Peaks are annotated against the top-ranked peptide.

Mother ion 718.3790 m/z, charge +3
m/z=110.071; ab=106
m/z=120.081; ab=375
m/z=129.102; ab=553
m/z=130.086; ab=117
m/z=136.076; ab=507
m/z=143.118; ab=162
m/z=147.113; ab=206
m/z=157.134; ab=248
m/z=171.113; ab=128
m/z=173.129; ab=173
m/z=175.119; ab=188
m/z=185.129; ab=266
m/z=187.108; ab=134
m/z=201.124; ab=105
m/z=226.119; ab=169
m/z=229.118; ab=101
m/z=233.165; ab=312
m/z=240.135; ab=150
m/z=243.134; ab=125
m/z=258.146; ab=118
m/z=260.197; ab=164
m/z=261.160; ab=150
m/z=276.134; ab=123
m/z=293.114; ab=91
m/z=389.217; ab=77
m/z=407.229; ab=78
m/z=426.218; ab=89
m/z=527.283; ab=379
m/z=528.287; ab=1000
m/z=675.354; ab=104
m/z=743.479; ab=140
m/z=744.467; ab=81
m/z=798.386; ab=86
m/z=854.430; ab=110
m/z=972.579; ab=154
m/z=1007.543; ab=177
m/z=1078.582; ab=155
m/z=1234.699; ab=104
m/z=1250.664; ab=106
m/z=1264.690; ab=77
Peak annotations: no ion series assigned
Proposed sequence: not identified
Precursor neutral mass: 2152.115 Da

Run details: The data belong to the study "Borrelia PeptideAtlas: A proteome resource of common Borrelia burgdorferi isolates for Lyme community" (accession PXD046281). The sample was sourced from Borreliella burgdorferi. Conditions of this sample: run type: fraction series; strain: B31-5A4; extract: total proteome, high pH reversed-phase fractionation; fraction: fraction 9.